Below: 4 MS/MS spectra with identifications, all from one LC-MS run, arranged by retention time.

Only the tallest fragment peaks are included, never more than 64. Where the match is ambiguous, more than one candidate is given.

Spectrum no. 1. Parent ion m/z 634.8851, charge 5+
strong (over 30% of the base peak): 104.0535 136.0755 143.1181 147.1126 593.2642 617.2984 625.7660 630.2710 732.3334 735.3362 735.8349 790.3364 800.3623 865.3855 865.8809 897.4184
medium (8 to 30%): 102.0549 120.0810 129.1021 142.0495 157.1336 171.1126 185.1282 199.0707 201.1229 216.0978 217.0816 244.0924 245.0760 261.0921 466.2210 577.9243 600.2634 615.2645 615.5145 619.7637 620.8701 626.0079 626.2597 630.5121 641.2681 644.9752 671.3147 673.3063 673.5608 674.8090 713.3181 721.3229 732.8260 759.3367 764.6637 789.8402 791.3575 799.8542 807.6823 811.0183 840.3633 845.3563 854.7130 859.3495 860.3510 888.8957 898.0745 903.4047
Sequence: TNSC[+57.0215]PLC[+57.0215]RYELPTDDDTYEEHRRDK [90%]
PTMs: carbamidomethylation on C4 and carbamidomethylation on C7
Formula: C130H200N40O49S2
Mass error: +2.0 ppm
Observed mass: 3169.389 Da
Fragment annotation: 102.0549 [imm E] | 129.1021 [y1-H2O] | 136.0755 [imm Y] | 147.1126 [y1] | 199.0707 [b2-NH3] | 216.0978 [b2] | 617.2984 [y9++] | 641.2681 [b10++] | 673.3063 [b6] | 674.8090 [y10++] | 732.3334 [y11++] | 789.8402 [y12++] | 790.3364 [y12++ iso1] | 840.3633 [y13++] | 845.3563 [b14-H2O++] | 888.8957 [y14++] | 903.4047 [y21+++]

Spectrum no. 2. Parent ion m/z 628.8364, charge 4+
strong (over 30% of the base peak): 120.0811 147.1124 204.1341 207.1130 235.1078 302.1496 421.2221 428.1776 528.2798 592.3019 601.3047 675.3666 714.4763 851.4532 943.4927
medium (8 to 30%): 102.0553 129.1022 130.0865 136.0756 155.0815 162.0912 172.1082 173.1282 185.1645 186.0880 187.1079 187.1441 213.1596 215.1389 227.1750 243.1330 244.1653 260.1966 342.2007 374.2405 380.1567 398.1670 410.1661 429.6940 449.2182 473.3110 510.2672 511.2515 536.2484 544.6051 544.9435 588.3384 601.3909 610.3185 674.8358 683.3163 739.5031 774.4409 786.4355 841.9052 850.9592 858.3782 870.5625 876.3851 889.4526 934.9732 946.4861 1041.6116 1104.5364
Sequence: QAASGLVGQENAREAC[+57.0215]GVIVELIK [90%]
PTMs: carbamidomethylation on C16
Formula: C106H182N32O36S
Mass error: +2.0 ppm
Observed mass: 2511.316 Da
Fragment annotation: 102.0553 [imm E] | 129.1022 [y1-H2O] | 130.0865 [y1-NH3] | 147.1124 [y1] | 172.1082 [a2] | 187.1441 [y3++] | 260.1966 [y2] | 342.2007 [IVE internal] | 398.1670 [b5-NH3] | 510.2672 [b6-H2O] | 511.2515 [b6-NH3] | 528.2798 [b6] | 601.3909 [y5] | 610.3185 [y16+++] | 714.4763 [y6] | 786.4355 [y14++] | 850.9592 [y15++] | 851.4532 [y15++ iso1] | 870.5625 [y8] | 934.9732 [y17-NH3++] | 943.4927 [y17++]
Probably mixed in: FSPGFFPGTGDVSDVGLGK/3 at m/z 628.64, with 204.1341 [y2] | 235.1078 [b2] | 374.2405 [y4] | 473.3110 [y5] | 536.2484 [b5] | 588.3384 [y6] | 675.3666 [y7] | 683.3163 [b6] | 946.4861 [y10]

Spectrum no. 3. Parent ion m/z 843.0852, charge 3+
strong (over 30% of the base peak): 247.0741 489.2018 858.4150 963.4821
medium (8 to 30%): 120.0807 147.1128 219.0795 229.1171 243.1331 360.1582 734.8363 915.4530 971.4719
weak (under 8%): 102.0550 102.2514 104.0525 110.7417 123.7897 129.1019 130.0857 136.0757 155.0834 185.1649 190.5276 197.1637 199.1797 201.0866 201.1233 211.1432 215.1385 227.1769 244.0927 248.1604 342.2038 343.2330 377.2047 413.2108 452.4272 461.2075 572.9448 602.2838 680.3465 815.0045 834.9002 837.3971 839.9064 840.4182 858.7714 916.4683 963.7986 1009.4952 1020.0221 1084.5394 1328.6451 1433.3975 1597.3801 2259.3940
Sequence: DMIEIPLPPWQERTDESIETK [90%]
PTMs: none
Formula: C111H175N27O38S
Mass error: +1.0 ppm
Observed mass: 2526.234 Da
Fragment annotation: 102.0550 [imm E] | 104.0525 [imm M] | 129.1019 [y1-H2O] | 130.0857 [y1-NH3] | 147.1128 [y1] | 201.1233 [SI internal] | 211.1432 [IP internal] | 215.1385 [IE-CO internal] | 219.0795 [a2] | 243.1331 [IE internal] | 247.0741 [b2] | 248.1604 [y2] | 360.1582 [b3] | 377.2047 [y3] | 461.2075 [a4] | 489.2018 [b4] | 602.2838 [b5] | 858.4150 [y14++] | 963.4821 [y16++] | 1020.0221 [y17++] | 1084.5394 [y18++]

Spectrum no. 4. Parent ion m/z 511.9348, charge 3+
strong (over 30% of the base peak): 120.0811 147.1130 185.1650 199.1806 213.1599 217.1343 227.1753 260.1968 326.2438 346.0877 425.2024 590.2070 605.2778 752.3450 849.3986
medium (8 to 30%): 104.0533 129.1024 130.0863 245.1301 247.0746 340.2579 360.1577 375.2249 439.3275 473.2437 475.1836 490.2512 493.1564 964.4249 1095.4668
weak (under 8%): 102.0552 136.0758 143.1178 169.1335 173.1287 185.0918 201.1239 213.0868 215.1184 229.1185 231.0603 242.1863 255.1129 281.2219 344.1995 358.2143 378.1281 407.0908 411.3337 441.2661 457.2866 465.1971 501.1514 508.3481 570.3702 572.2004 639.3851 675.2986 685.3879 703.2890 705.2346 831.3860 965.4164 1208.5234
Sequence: VIILMDPFDDDLK [99%]
PTMs: none
Formula: C70H112N14O22S
Mass error: +1.9 ppm
Observed mass: 1532.783 Da
Fragment annotation: 104.0533 [imm M] | 120.0811 [imm F] | 129.1024 [y1-H2O] | 130.0863 [y1-NH3] | 147.1130 [y1] | 185.0918 [DP-CO internal] | 185.1650 [a2] | 199.1806 [II-CO internal] | 201.1239 [DL-CO internal] | 213.0868 [DP internal] | 213.1599 [b2] | 227.1753 [II internal] | 229.1185 [DL internal] | 231.0603 [DD internal] | 242.1863 [y2-H2O] | 245.1301 [LM internal] | 247.0746 [MD internal] | 260.1968 [y2] | 326.2438 [b3] | 340.2579 [IIL internal] | 346.0877 [DDD internal] | 358.2143 [ILM internal] | 360.1577 [LMD internal] | 375.2249 [y3] | 378.1281 [FDD internal] | 411.3337 [a4] | 425.2024 [y7++] | 439.3275 [b4] | 473.2437 [ILMD internal] | 475.1836 [DPFD internal] | 490.2512 [y4] | 493.1564 [FDDD internal] | 570.3702 [b5] | 590.2070 [PFDDD internal] | 605.2778 [y5] | 703.2890 [PFDDDL internal] | 752.3450 [y6] | 831.3860 [y7-H2O] | 849.3986 [y7] | 964.4249 [y8] | 1095.4668 [y9]

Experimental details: Source species: Homo sapiens. Proteomes of microdissected cells from formalin-fixed paraffin-embedded human colorectal normal mucosa, adenoma and cancer were compared. The design supports comparison of disease groups across patients, with several runs per patient sample. Digestion was done with trypsin. Fragmentation by HCD.